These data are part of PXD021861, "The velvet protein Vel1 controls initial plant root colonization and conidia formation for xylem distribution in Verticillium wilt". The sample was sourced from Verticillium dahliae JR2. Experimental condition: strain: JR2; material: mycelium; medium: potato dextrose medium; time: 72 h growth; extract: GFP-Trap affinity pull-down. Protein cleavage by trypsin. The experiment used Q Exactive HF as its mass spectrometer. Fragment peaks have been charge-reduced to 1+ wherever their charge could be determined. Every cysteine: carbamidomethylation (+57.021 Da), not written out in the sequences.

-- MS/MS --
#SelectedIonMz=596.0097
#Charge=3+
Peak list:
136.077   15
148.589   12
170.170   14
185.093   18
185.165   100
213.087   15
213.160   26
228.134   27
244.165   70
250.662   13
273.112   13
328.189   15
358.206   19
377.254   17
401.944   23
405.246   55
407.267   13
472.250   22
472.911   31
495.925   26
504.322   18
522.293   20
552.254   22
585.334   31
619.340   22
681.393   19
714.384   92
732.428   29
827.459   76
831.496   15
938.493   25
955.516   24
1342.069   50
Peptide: VIDPPPIVQLEINNPK (prob. 99%)
PTMs: none | Molecular formula: C82H136N20O24 | Calculated monoisotopic mass: 1785.0036 Da | Mass error: +2.0 ppm | Share of listed intensity explained: 74% | Bond coverage: 13 of 15 | Observed mass: 1785.007 Da
Fragment matches: 185.093 (DP-CO internal), 185.165 (a2), 213.087 (DP internal), 213.160 (b2), 228.134 (VQ internal), 244.165 (y2), 328.189 (b3), 358.206 (y3), 405.246 (PPPI internal), 407.267 (PPIV internal), 472.250 (y4), 522.293 (b5), 585.334 (y5), 619.340 (b6), 681.393 (y12++), 714.384 (y6), 732.428 (b7), 827.459 (y7), 831.496 (b8), 938.493 (y8-NH3), 955.516 (y8)